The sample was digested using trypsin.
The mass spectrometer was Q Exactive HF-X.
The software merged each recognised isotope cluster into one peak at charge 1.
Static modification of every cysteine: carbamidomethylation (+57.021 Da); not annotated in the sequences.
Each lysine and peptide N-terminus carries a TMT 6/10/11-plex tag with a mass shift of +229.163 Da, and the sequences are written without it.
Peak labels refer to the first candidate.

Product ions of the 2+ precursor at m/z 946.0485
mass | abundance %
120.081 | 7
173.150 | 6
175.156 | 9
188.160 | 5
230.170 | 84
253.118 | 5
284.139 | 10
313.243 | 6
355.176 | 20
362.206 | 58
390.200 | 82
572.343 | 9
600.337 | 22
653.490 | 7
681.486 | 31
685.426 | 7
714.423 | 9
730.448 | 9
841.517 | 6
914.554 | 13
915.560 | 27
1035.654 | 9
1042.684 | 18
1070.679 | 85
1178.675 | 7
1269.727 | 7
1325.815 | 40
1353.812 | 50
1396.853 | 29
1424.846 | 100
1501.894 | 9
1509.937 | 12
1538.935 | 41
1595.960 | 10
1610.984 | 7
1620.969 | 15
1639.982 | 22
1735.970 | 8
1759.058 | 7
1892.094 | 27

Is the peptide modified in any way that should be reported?
No, none.

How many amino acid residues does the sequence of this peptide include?
The peptide has 12 residues.

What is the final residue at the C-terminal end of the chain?
That is serine (S).

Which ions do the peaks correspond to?
1424.846 (b8), 1070.679 (b5), 230.170 (whole tag), 390.200 (b1), 362.206 (a1), 1353.812 (b7), 1325.815 (a7), 681.486 (int(PLLK)), 1396.853 (a8), 600.337 (b3), 355.176 (int(PWA)), 1042.684 (a5), 1620.969 (b10-H2O), 284.139 (int(PW)), 1501.894 (y11), 572.343 (a3), 120.081 (imm. F), 1178.675 (y8), 253.118 (y2)

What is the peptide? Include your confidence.
CPLLKPWALTFS
Confidence: very high, 99%
Not ruled out: nothing close